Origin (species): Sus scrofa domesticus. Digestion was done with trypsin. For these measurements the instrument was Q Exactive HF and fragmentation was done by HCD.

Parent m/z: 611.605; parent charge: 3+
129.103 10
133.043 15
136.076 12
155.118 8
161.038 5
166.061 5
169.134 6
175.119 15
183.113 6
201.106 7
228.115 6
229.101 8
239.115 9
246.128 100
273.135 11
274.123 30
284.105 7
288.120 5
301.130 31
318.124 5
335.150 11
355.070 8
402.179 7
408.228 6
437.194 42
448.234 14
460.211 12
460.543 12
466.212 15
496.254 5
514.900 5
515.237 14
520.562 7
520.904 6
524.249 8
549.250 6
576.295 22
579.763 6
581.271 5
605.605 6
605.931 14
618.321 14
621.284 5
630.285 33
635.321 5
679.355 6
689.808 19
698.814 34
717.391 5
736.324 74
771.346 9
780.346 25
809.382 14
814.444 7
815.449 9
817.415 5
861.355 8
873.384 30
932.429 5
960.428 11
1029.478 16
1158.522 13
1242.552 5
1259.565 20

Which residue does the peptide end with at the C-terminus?
Arginine (R).

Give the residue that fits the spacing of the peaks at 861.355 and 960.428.
Measured gap 99.073 versus residue mass 99.068: a match to valine (V).

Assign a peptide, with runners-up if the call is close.
C[+57.0215]LYHTEGVHC[+57.0215]QLC[+57.0215]R (prob. 99%)

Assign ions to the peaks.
[(133.043, "a1"), (136.076, "imm(Y)"), (175.119, "y1"), (239.115, "internal-HT"), (246.128, "a2"), (273.135, "internal-YH-CO"), (274.123, "b2"), (288.120, "internal-TEG"), (301.130, "internal-YH"), (318.124, "y2-NH3"), (335.150, "y2"), (402.179, "internal-YHT"), (448.234, "y3"), (466.212, "y11^3+"), (515.237, "y8^2+"), (549.250, "b9^2+"), (576.295, "y4"), (579.763, "y9^2+"), (605.605, "precursor-H2O^3+"), (605.931, "precursor-NH3^3+"), (621.284, "y10-H2O^2+"), (630.285, "y10^2+"), (689.808, "y11-H2O^2+"), (698.814, "y11^2+"), (736.324, "y5"), (771.346, "y12-H2O^2+"), (780.346, "y12^2+"), (861.355, "b7"), (873.384, "y6"), (932.429, "a8"), (960.428, "b8"), (1029.478, "y8"), (1158.522, "y9"), (1242.552, "y10-NH3"), (1259.565, "y10")]